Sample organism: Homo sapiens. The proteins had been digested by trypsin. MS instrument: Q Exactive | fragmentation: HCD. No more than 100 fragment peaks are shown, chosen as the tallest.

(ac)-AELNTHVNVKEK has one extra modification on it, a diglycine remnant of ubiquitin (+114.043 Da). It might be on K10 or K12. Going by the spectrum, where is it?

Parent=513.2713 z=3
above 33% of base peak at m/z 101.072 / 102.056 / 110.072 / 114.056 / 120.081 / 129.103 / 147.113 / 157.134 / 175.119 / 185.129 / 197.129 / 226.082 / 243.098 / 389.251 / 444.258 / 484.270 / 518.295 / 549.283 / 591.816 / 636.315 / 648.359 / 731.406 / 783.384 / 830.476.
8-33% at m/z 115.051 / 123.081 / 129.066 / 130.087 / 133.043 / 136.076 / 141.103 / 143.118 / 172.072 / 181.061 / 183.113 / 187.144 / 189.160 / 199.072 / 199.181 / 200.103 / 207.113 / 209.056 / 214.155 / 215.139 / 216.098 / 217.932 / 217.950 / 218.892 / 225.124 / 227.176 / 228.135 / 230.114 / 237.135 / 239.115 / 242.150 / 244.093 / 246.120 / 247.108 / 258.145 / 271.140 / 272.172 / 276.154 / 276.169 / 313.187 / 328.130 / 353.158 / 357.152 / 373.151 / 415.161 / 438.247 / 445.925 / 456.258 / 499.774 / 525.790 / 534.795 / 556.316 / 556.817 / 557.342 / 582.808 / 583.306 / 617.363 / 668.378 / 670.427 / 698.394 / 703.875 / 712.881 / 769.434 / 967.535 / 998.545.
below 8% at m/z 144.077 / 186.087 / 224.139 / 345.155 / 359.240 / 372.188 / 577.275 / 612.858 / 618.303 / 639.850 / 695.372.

The modified site is K10, giving (ac)-AELNTHVNVK(gg)EK. Judged by y1 at 147.113 and y2 at 276.154, the fit is to K10 and not to K12.

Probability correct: 99%
Peak assignments: 102.056 -> imm(E); 114.056 -> b1; 110.072 -> imm(H); 129.103 -> y1-H2O; 147.113 -> y1; 484.270 -> y7++; 591.816 -> y9++; 830.476 -> y6; 731.406 -> y5; 518.295 -> y3; 648.359 -> y10++; 243.098 -> b2; 130.087 -> y1-NH3; 258.145 -> y2-H2O; 313.187 -> int(VNV); 534.795 -> y8++; 456.258 -> int(NVK(gg)); 703.875 -> y11-H2O++; 967.535 -> y7; 583.306 -> y9-NH3++; 617.363 -> y4; 712.881 -> y11++; 525.790 -> y8-H2O++; 353.158 -> int(NTH); 582.808 -> y9-H2O++; 276.154 -> y2; 639.850 -> y10-NH3++